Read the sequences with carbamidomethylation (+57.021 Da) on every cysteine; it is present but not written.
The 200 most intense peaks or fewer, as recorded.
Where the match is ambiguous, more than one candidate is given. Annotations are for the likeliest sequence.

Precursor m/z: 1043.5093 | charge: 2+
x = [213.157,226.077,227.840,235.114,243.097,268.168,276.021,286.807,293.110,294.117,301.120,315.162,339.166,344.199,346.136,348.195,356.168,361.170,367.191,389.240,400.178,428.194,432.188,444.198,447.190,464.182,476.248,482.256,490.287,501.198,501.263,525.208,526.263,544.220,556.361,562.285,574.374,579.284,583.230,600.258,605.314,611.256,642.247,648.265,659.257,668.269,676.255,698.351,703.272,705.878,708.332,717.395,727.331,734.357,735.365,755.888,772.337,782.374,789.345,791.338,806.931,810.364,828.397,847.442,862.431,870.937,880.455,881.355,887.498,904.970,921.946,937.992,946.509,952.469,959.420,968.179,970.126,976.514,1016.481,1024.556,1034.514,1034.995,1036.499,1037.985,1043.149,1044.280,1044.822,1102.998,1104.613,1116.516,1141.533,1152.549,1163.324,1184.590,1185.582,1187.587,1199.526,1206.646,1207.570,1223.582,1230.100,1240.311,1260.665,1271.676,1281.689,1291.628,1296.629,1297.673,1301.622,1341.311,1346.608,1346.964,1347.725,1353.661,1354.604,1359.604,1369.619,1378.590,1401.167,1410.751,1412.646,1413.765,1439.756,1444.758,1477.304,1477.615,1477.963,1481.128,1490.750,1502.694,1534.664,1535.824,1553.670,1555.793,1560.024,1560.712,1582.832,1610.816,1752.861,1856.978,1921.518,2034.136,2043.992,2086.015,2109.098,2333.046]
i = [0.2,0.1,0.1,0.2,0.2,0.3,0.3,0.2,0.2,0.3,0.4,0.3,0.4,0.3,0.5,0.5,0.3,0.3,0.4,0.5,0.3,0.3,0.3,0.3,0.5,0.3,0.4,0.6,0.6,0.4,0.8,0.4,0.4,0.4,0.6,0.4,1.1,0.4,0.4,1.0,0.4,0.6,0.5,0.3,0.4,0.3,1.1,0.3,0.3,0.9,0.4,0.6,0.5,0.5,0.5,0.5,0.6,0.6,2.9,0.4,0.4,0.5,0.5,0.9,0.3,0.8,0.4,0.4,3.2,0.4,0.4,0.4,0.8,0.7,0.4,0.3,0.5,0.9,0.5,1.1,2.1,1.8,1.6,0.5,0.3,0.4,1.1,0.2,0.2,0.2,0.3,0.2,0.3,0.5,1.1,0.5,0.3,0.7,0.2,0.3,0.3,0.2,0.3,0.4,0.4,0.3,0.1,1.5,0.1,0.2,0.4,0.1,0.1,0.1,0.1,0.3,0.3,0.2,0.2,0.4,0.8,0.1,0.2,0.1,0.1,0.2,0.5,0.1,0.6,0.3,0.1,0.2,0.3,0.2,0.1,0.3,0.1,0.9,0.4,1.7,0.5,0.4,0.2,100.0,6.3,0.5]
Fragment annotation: precursor (2086.015), y(8) (887.498), b(7) (789.345), precursor-NH3^2 (1034.995), y(11) (1297.673), b(6) (676.255), y(9) (1024.556), b(10)^2 (600.258), y(12)^2 (705.878), y(15)^2 (870.937), y(16)^2 (952.469), y(6) (717.395), y(10) (1184.590), y(12) (1410.751), y(4) (476.248), y(15)-NH3^2 (862.431), a(6) (648.265), b(10) (1199.526), b(12) (1369.619)
Candidates, best first:
* [-17.0265]-QAYESNLICHGLQLEATR: tentative
Precursor neutral mass: 2085.004 Da

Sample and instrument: Species: Homo sapiens. Protein digestion was performed with trypsin. Instrument for these spectra: timsTOF Pro. These are deconvoluted peaks, so an ion of higher charge, the precursor included, can appear at its 1+ m/z.